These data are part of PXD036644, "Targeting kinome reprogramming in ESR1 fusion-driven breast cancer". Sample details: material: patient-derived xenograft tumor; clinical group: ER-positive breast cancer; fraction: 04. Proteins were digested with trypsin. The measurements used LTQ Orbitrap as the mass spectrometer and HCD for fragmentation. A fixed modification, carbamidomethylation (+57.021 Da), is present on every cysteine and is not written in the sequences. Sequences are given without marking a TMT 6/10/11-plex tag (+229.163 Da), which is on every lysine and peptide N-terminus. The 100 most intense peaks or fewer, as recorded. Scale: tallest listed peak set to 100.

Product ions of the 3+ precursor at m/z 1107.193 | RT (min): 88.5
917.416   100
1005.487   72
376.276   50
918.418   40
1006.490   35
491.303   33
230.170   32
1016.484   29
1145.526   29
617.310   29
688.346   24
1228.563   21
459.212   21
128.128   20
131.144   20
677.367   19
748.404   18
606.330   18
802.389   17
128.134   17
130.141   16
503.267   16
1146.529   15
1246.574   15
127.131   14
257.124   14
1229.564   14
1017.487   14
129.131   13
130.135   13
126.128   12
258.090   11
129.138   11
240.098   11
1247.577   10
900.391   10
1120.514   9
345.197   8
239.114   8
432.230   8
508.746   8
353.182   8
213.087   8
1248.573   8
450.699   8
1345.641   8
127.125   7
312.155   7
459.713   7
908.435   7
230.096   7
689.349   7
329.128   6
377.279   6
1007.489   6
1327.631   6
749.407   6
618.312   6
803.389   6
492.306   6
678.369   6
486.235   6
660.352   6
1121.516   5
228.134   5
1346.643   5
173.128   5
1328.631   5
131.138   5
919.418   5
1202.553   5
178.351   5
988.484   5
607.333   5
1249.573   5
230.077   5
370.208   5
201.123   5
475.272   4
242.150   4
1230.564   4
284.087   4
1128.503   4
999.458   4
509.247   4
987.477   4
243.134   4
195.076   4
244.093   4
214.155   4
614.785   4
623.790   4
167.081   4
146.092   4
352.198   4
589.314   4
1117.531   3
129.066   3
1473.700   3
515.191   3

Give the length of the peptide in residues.
Its length is 27 residues.

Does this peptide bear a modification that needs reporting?
None.

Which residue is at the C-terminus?
Lysine, symbol K.

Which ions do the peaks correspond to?
126.128 = tag reporter, 127.125 = tag reporter, 127.131 = tag reporter, 128.128 = tag reporter, 128.134 = tag reporter, 129.066 = int GA, 129.131 = tag reporter, 129.138 = tag reporter, 130.135 = tag reporter, 130.141 = tag reporter, 131.138 = tag reporter, 131.144 = tag reporter, 173.128 = int TV-CO, 201.123 = int TV, 213.087 = int DP, 214.155 = int QL-CO, 228.134 = int VQ, 230.077 = int ND, 230.096 = int PC-CO, 230.170 = intact tag, 242.150 = int QL, 243.134 = int LE, 244.093 = int DGA, 257.124 = int QQ, 258.090 = int PC, 329.128 = int PCA, 345.197 = b1, 370.208 = int QQL, 376.276 = y1, 377.279 = y1 M+1, 432.230 = b2, 475.272 = a3, 491.303 = y2, 492.306 = y2 M+1, 503.267 = b3, 515.191 = int PCAAD, 589.314 = a4, 606.330 = y3, 607.333 = y3 M+1, 617.310 = b4, 618.312 = b4 M+1, 660.352 = a5, 677.367 = y4, 678.369 = y4 M+1, 688.346 = b5, 689.349 = b5 M+1, 748.404 = y5, 749.407 = y5 M+1, 802.389 = b6, 803.389 = b6 M+1, 900.391 = b7-NH3, 908.435 = y6, 917.416 = b7, 918.418 = b7 M+1, 919.418 = b7 M+2, 987.477 = y7-H2O, 988.484 = a8, 999.458 = b8-NH3, 1005.487 = y7, 1006.490 = y7 M+1, 1007.489 = y7 M+2, 1016.484 = b8, 1017.487 = b8 M+1, 1117.531 = a9, 1120.514 = y8, 1121.516 = y8 M+1, 1128.503 = b9-NH3, 1145.526 = b9, 1146.529 = b9 M+1, 1228.563 = b10-H2O, 1229.564 = b10-H2O M+1, 1230.564 = b10-H2O M+2, 1246.574 = b10, 1247.577 = b10 M+1, 1248.573 = b10 M+2, 1249.573 = b10 M+3, 1327.631 = b11-H2O, 1328.631 = b11-H2O M+1, 1345.641 = b11, 1346.643 = b11 M+1, 1473.700 = b12

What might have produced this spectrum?
DSANANDVETVQQLLEDGADPCAADDK
Estimated probability: 0.99